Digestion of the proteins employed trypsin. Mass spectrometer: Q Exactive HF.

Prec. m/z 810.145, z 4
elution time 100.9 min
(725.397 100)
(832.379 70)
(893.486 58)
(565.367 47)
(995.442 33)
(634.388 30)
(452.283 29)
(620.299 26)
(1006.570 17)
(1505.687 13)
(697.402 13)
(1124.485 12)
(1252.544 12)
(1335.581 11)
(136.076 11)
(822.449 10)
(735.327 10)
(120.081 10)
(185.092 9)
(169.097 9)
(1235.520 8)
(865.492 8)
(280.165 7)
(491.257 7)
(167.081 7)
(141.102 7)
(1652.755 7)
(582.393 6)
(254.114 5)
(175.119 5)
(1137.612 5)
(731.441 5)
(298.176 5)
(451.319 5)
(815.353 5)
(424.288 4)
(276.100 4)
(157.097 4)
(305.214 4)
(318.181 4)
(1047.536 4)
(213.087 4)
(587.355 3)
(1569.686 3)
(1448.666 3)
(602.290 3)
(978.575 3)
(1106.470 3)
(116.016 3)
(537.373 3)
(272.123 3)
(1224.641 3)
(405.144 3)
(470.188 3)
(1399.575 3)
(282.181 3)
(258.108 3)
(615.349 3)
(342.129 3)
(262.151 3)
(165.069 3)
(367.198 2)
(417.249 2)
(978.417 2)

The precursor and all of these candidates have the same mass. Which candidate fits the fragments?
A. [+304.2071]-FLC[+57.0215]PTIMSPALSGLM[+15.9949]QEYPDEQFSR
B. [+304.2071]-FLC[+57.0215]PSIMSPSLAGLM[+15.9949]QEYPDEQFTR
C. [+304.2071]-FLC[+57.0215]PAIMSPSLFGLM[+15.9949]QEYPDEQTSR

C.

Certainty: high, 99%
Labelled peaks: 175.119: y1; 262.151: y2; 491.257: y4; 620.299: y5; 735.327: y6; 832.379: y7; 995.442: y8; 1124.485: y9; 1252.544: y10; 1399.575: y11; 1569.686: y13; 452.283: b1; 565.367: b2; 725.397: b3; 822.449: b4; 893.486: b5; 1006.570: b6; 1137.612: b7; 1224.641: b8; 602.290: y5-H2O; 815.353: y7-NH3; 978.417: y8-NH3; 1106.470: y9-H2O; 1235.520: y10-NH3; 1335.581: y11-CH4SO; 1448.666: y12-CH4SO; 1505.687: y13-CH4SO; 1652.755: y14-CH4SO; 424.288: a1; 537.373: a2; 697.402: a3; 865.492: a5; 978.575: a6; 141.102: internal-PA-CO; 157.097: internal-SP-CO; 167.081: internal-SP-H2O; 169.097: internal-PA; 185.092: internal-SP; 213.087: internal-PD; 254.114: internal-SPS-H2O; 258.108: internal-QE; 272.123: internal-SPS; 276.100: internal-M[+15.9949]Q; 280.165: internal-PSL-H2O; 282.181: internal-PAI; 298.176: internal-PSL; 318.181: internal-LFG; 342.129: internal-PDE; 405.144: internal-M[+15.9949]QE; 470.188: internal-PDEQ; 615.349: internal-PSLFGL; 120.081: immonium F; 136.076: immonium Y; 305.214: intact tag